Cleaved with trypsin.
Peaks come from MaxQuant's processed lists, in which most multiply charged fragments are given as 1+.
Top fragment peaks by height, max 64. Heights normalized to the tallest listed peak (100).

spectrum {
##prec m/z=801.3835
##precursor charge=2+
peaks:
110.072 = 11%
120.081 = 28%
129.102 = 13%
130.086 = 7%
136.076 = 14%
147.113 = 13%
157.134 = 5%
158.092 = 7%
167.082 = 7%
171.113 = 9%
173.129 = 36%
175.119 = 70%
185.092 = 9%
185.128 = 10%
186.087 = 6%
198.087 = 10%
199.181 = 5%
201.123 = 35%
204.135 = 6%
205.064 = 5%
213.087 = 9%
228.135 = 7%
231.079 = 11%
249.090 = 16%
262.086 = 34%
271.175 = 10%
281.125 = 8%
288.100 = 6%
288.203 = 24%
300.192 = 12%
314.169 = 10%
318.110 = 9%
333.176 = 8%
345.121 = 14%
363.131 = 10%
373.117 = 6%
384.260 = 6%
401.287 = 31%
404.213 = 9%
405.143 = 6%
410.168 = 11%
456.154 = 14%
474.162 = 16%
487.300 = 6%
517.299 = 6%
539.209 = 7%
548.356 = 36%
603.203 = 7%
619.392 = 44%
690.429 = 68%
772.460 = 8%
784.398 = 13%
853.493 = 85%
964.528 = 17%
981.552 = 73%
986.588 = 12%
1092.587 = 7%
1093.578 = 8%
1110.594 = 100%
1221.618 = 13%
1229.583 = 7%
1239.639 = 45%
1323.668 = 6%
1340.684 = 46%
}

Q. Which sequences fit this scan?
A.
* GGM(ox)TEEQYAAFLLR | confident, 99%

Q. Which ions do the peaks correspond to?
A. 120.081 = immonium F, 136.076 = immonium Y, 158.092 = y1-NH3, 175.119 = y1, 198.087 = b3-CH4SO, 205.064 = internal-GM(ox), 231.079 = internal-M(ox)T-H2O, 249.090 = internal-M(ox)T, 262.086 = b3, 271.175 = y2-NH3, 288.203 = y2, 345.121 = b4-H2O, 363.131 = b4, 384.260 = y3-NH3, 401.287 = y3, 474.162 = b5-H2O, 548.356 = y4, 603.203 = b6-H2O, 619.392 = y5, 690.429 = y6, 853.493 = y7, 964.528 = y8-NH3, 981.552 = y8, 1092.587 = y9-H2O, 1093.578 = y9-NH3, 1110.594 = y9, 1221.618 = y10-H2O, 1239.639 = y10, 1323.668 = y11-NH3, 1340.684 = y11

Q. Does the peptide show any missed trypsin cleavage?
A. No, none.

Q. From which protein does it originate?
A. 3-oxoacyl-[acyl-carrier-protein] reductase FabG (LOC118276115, A0A9R0DEK0, Spodoptera frugiperda), residues 211 to 224; the same sequence is also encoded elsewhere (other genes: 1).